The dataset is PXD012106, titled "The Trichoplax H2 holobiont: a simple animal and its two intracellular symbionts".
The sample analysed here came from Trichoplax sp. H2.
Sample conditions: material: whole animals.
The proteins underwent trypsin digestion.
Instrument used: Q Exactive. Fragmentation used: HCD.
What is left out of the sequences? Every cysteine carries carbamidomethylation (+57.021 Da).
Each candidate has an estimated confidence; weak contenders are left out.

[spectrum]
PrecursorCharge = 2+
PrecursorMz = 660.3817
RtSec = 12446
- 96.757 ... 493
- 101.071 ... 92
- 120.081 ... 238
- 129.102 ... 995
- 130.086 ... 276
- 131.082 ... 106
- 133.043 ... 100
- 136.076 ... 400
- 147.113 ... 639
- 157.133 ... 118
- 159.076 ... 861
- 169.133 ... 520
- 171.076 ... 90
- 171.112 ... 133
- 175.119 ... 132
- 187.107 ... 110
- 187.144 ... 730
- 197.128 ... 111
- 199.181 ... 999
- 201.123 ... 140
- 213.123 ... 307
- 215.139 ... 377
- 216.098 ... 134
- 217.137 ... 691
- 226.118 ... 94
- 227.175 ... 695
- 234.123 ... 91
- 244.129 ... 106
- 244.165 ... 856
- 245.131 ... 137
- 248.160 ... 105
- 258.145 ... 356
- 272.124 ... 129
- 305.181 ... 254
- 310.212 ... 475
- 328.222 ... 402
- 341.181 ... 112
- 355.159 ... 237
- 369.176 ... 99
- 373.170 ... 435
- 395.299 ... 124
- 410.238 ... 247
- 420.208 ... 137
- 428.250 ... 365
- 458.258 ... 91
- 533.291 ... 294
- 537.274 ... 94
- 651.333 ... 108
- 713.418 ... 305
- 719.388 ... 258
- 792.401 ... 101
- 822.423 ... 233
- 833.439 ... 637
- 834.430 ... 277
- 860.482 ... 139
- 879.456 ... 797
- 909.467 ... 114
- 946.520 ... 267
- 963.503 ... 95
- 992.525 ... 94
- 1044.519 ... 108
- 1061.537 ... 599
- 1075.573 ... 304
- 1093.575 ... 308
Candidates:
#1 LLTIGYASGSIPK | 99%
Modifications: none; Formula: C61H102N14O18; Calculated mass: 1318.7497 Da; Share of listed intensity explained: 40%; Cleavages seen: 7 of 12; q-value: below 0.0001; Protein: Enoyl reductase (ER) domain-containing protein (TRIADDRAFT_52177, B3RLZ4); Position in protein: 263-275; Precursor neutral mass: 1318.749 Da; Residues whose order the peaks leave open: Y6-S10
Marked peaks:
- y1-H2O, 129.102
- y1-NH3, 130.086
- immonium Y, 136.076
- y1, 147.113
- a2, 199.181
- internal ASG, 216.098
- b2, 227.175
- y2, 244.165
- b3-H2O, 310.212
- b3, 328.222
- y8, 822.423
- y9, 879.456
- b10, 963.503
- y10, 992.525
- y11-H2O, 1075.573
- y11, 1093.575
Likely also present: TGVDLNSVIDSAK, 2+, precursor 659.85. Ions: b2 159.076, b3 258.145, y3 305.181, b4 373.170, y4 420.208, y5 533.291, y7 719.388, y8 833.439, y9 946.520, y10 1061.537